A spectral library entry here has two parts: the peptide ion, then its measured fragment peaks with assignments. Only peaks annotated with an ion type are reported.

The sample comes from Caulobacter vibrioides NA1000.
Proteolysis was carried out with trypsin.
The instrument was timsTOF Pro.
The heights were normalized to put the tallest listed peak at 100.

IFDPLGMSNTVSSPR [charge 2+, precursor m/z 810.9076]
376.1880 47 b3
399.2066 16 internal PLGM
446.2421 29 y4
473.2361 15 b4
558.3254 23 a5
586.3214 44 b5
614.8023 34 y12-NH3++
643.3470 13 b6
680.8267 73 y13++
754.3561 14 y14++
774.3812 28 b7
847.4276 93 y8
978.4645 11 y9
1017.4734 11 y10-H2O
1035.4868 100 y10
1245.6267 54 y12
1360.6500 23 y13
1620.8073 96 parent
Confidence: 99%

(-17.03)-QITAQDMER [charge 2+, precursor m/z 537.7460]
308.1566 19 b3-H2O
315.1294 5 internal AQD
326.1667 38 b3
379.1981 10 b4-H2O
397.2059 10 b4
435.2034 14 y3
550.2275 100 y4
660.2674 10 y5-H2O
661.2644 28 y5-NH3
678.2865 90 y5
732.3018 8 y6-NH3
749.3260 44 y6
850.3758 10 y7
Confidence: 99%